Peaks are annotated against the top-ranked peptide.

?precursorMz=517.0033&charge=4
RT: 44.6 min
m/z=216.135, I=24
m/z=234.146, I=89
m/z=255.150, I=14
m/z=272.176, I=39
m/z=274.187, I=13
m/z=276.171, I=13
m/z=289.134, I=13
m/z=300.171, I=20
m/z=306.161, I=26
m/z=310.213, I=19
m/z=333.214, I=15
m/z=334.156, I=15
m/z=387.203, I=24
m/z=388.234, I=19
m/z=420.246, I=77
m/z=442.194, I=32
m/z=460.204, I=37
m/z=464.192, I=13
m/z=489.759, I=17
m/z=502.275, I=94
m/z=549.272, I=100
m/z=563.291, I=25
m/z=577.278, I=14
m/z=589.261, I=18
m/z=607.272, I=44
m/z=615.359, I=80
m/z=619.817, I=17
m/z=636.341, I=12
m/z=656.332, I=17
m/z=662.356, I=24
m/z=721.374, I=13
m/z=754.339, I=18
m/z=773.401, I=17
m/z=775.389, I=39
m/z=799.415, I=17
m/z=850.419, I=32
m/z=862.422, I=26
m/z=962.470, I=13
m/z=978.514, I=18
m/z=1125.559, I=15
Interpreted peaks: 234.146 y2+; 333.214 y3+; 420.246 y4+; 721.374 y7+; 850.419 y8+; 978.514 y9+; 489.759 y9++; 563.291 y10++; 656.332 y11++; 216.135 b2+; 460.204 b4+; 607.272 b5+; 754.339 b6+; 442.194 b4-H2O+; 589.261 b5-H2O+; 276.171 FK internal; 306.161 FW-CO internal; 334.156 FW internal
Match: KSEN[Deamidated]FFWFKEDSVSVSK
P(correct): 0.95
Also possible: none
Modified residues: deamidation on N4
Precursor error: +0.0 ppm
Matched intensity: 45%
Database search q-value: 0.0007
Species: Galleria mellonella
Precursor neutral mass: 2063.984 Da
Residues whose order the peaks leave open: K1-S2, E3-N4, D11-V13, S16-K17

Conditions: Sample origin: Galleria mellonella. The digest was prepared with trypsin. The experiment used Q Exactive HF as its mass spectrometer.